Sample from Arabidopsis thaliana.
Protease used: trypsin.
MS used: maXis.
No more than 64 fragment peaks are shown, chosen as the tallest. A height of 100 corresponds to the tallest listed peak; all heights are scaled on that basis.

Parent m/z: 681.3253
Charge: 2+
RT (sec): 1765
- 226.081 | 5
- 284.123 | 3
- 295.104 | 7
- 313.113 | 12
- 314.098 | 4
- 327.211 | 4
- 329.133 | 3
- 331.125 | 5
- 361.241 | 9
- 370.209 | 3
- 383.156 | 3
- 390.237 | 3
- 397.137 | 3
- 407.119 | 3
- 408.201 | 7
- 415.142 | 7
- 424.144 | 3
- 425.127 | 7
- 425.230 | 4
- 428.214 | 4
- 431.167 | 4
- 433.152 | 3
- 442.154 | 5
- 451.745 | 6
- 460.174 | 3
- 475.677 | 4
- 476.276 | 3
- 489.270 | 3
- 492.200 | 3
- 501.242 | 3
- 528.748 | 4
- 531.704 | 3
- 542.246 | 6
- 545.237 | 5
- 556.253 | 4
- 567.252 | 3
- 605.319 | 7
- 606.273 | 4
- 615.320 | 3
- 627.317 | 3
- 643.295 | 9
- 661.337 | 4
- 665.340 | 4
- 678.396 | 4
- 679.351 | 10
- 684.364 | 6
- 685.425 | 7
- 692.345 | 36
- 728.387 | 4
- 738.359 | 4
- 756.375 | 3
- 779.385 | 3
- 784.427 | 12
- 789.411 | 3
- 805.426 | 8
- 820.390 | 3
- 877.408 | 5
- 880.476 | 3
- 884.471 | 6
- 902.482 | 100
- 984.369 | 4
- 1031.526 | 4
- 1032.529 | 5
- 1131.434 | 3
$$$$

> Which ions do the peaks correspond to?
- 361.241: y3 +TLK
- 476.276: y4 +D
- 605.319: y5 +E
- 692.345: y6 +S
- 805.426: y7 +I
- 902.482: y8 +P
- 451.745: y8++
- 1031.526: y9 +E
- 331.125: b3 +ESN
- 460.174: b4 +E
- 884.471: y8-H2O
- 313.113: b3-H2O
- 314.098: b3-NH3
- 442.154: b4-H2O
- 984.369: b9-NH3
- 542.246: int(PISED)
- 643.295: int(PISEDT)
- 1032.529: y9 iso1

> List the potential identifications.
ESNEPISEDTLK, probability 0.99

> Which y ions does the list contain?
y3, y4, y5, y6, y7, y8 and y9.